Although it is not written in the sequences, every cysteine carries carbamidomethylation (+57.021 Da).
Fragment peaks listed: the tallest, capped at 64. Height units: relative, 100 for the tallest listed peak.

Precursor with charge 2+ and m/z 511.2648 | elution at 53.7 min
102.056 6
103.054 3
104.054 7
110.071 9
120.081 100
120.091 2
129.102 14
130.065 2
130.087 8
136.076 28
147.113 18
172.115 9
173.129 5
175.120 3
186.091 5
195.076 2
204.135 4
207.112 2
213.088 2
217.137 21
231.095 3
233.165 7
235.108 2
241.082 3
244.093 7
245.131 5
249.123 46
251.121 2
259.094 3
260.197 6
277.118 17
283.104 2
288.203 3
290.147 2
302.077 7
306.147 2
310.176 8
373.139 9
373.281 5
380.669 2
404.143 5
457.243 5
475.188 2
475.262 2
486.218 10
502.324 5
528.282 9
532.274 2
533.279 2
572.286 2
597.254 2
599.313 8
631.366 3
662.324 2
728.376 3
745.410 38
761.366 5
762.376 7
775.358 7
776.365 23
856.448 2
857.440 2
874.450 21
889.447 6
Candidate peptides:
#1 FENEELIK (very strong)
PTMs: none
Error: +2.2 ppm
Matched intensity: 56%
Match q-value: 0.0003
Neutral mass: 1020.515 Da
Order taken from the database: none
Peak identities: 120.081: imm F, 249.123: a2, 745.410: y6, 874.450: y7, 147.113: y1, 277.118: b2, 129.102: y1-H2O, 486.218: internal NEEL, 130.087: y1-NH3, 244.093: internal EN, 260.197: y2, 102.056: imm E, 502.324: y4, 373.281: y3, 631.366: y5, 728.376: y6-NH3, 241.082: internal EE-H2O, 259.094: internal EE, 856.448: y7-H2O

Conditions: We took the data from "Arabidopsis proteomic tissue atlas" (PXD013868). Sample organism: Arabidopsis thaliana. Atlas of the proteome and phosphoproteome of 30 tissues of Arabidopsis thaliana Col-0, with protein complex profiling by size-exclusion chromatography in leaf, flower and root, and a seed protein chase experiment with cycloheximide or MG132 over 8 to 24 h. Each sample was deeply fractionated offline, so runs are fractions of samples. Experimental condition: strain: Columbia-0; genotype: wild type. Proteolytic enzyme: trypsin. Instrument: Q Exactive HF; fragmentation: HCD.